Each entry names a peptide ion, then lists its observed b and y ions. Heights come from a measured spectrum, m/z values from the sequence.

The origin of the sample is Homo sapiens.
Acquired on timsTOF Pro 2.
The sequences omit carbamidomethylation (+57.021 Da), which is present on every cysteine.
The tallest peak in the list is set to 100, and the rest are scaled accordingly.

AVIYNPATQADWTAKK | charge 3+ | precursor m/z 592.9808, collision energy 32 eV
275.208 / 11 y2, 346.245 / 24 y3, 447.293 / 12 y4, 561.303 / 5 b5, 608.820 / 100 y11(2+), 633.372 / 13 y5, 747.373 / 17 y13(2+), 748.399 / 11 y6,
803.915 / 25 y14(2+), 819.436 / 16 y7, 947.495 / 6 y8, 1048.542 / 12 y9, 1119.579 / 5 y10, 1216.632 / 13 y11

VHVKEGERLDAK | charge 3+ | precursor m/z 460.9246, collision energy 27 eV
218.150 / 31 y2, 237.135 / 100 b2, 333.177 / 35 y3, 336.203 / 51 b3, 446.261 / 16 y4, 459.238 / 56 y8(2+), 468.257 / 9 b8(2+), 523.285 / 91 y9(2+),
524.799 / 32 b9(2+), 572.820 / 36 y10(2+), 582.312 / 79 b10(2+), 641.349 / 53 y11(2+), 788.426 / 36 y7, 917.469 / 35 y8, 1045.564 / 7 y9

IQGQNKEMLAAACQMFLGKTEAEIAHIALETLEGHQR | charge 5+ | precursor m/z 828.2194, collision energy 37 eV
242.150 / 11 b2, 299.171 / 10 b3, 303.178 / 34 y2, 399.709 / 71 b7(2+), 420.720 / 74 y7(2+), 427.230 / 100 b4, 465.229 / 51 b8(2+), 497.258 / 68 y4,
521.771 / 73 b9(2+), 541.273 / 43 b5, 557.290 / 27 b10(2+), 577.302 / 42 y10(2+), 592.808 / 30 b11(2+), 626.300 / 79 y5, 628.327 / 24 b12(2+), 633.844 / 35 y11(2+),
669.368 / 38 b6, 702.373 / 25 y12(2+), 737.892 / 39 y13(2+), 739.385 / 20 y6, 772.371 / 55 b14(2+), 840.432 / 58 y7, 929.451 / 9 b8, 958.995 / 41 y17(2+),
969.475 / 29 y8, 1009.519 / 65 y18(2+), 1082.559 / 26 y9, 1102.077 / 58 y20(2+), 1113.572 / 37 b10, 1153.596 / 44 y10, 1158.619 / 24 y21(2+), 1232.153 / 41 y22(2+),
1255.646 / 21 b12, 1266.680 / 9 y11, 1474.776 / 25 y13, 1587.860 / 19 y14

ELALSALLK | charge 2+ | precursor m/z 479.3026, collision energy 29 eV
243.134 / 82 b2, 314.171 / 34 b3, 373.281 / 14 y3, 444.318 / 28 y4, 531.350 / 42 y5, 644.434 / 52 y6, 715.471 / 100 y7

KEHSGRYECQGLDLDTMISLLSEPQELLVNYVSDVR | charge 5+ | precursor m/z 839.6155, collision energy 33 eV
274.187 / 36 y2, 389.214 / 25 y3, 426.714 / 30 y7(2+), 476.246 / 70 y4, 476.248 / 82 y8(2+), 574.251 / 82 b9(2+), 575.315 / 44 y5, 738.378 / 28 y6,
766.409 / 26 y13(2+), 830.931 / 53 y14(2+), 852.421 / 61 y7, 874.447 / 74 y15(2+), 930.989 / 53 y16(2+), 945.426 / 12 b16(2+), 951.489 / 55 y8, 987.531 / 100 y17(2+),
1010.946 / 80 b17(2+), 1031.047 / 11 y18(2+), 1064.573 / 69 y9, 1067.488 / 24 b18(2+), 1111.004 / 42 b19(2+), 1167.546 / 11 b20(2+), 1177.658 / 67 y10, 1224.088 / 26 b21(2+),
1267.604 / 69 b22(2+), 1306.700 / 51 y11, 1531.812 / 12 y13

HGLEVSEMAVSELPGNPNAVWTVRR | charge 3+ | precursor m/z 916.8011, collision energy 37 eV
308.172 / 42 b3, 437.214 / 43 b4, 549.812 / 38 y9(2+), 740.413 / 45 y13(2+), 752.357 / 42 b7, 1063.544 / 55 y19(2+), 1109.533 / 100 b21(2+), 1140.535 / 45 b11,
1277.658 / 21 y23(2+), 1287.642 / 53 b24(2+), 1306.168 / 47 y24(2+), 1366.734 / 40 y12

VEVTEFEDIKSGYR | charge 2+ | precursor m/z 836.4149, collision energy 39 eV
229.118 / 80 b2, 328.187 / 81 b3, 338.182 / 16 y2, 395.204 / 59 y3, 429.234 / 80 b4, 482.236 / 84 y4, 558.277 / 17 b5, 610.331 / 62 y5,
705.345 / 81 b6, 723.415 / 33 y6, 838.442 / 62 y7, 949.415 / 59 b8, 967.484 / 96 y8, 1062.499 / 29 b9, 1114.553 / 57 y9, 1243.595 / 100 y10,
1344.643 / 16 y11, 1443.711 / 41 y12, 1572.754 / 16 y13